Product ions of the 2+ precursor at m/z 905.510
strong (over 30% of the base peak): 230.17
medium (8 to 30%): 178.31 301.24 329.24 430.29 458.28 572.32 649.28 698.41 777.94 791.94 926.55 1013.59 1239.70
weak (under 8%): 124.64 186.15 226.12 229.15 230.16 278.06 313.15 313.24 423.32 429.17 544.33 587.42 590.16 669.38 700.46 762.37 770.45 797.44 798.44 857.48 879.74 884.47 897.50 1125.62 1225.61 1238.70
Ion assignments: tag ion (230.17), b2 (458.28), b3 (572.32), b1 (329.24), a1 (301.24), y7 (1013.59), a2 (430.29), y9 isotope (1239.70), y6 (926.55), internal PENK(+229.16) (698.41), y4 (700.46), b6 (884.47), y9 (1238.70), a3 (544.33), b5 (797.44), y2 (229.15), internal PQS (313.15), b4 (669.38)
Interpretation: (+229.16)-VENPQSPENK(+229.16)PL
Match confidence: firm, 99%
Monoisotopic mass: 1809.0038 Da
Share of listed intensity explained: 70%
Backbone bonds with an ion: 8 of 11
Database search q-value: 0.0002
Measured neutral mass: 1809.005 Da
Termini: one end was not made by the enzyme
Order not shown by the fragments: P7-E8, N9-K10, P11-L12

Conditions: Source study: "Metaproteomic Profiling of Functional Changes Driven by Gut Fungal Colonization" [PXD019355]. Source species: Mus musculus. Experimental condition: material: jejunal tissue. The protease here was trypsin. MS instrument: Orbitrap Fusion Lumos | fragmentation: HCD.